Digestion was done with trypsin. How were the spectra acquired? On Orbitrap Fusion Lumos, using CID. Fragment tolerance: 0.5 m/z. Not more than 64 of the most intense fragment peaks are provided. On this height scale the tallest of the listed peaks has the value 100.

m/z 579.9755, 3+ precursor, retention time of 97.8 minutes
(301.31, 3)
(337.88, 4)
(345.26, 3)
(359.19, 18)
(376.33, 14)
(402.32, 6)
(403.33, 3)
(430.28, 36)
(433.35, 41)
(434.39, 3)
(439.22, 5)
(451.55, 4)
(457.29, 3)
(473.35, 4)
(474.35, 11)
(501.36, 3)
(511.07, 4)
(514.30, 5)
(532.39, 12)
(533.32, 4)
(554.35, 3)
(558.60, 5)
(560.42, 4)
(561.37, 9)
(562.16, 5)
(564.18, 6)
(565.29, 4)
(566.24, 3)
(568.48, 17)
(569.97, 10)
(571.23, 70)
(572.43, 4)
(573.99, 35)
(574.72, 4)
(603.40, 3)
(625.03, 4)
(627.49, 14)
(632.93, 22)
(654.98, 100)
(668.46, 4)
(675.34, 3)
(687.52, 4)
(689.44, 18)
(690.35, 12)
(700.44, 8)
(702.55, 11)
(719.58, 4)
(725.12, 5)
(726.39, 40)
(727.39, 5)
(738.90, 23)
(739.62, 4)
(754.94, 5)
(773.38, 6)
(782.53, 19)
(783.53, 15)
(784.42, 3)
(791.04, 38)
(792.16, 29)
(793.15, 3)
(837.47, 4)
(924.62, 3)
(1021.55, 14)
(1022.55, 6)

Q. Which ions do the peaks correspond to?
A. y4 at 474.35; y5 +E at 603.40; y7 +FS at 837.47; y8 +S at 924.62; y9 +P at 1021.55; y11(2+) +MR at 654.98; y12(2+) +E at 719.58; b1 +[TMT6plex]-A at 301.31; b2 +E at 430.28; b3 +M at 561.37; b4(2+) +R at 359.19; b8(2+) at 568.48; b9(2+) +E at 632.93; b11(2+) +LV at 738.90; b12(2+) +S at 782.53; y4-17 at 457.29; b4-17 at 700.44; a2 at 402.32; b10(2+) or a4 at 689.44; precursor-18(3+) at 573.99; y9 isotope at 1022.55

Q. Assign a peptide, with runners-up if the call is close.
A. [TMT6plex]-AEMRPSFSELVSR (0.99)

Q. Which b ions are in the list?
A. b1, b2, b3, b4, b8, b9, b11 and b12.

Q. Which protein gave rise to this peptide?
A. Hepatocyte growth factor receptor (MET, P08581), residues 1324 to 1336.

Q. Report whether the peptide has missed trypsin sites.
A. Missed cleavages: none.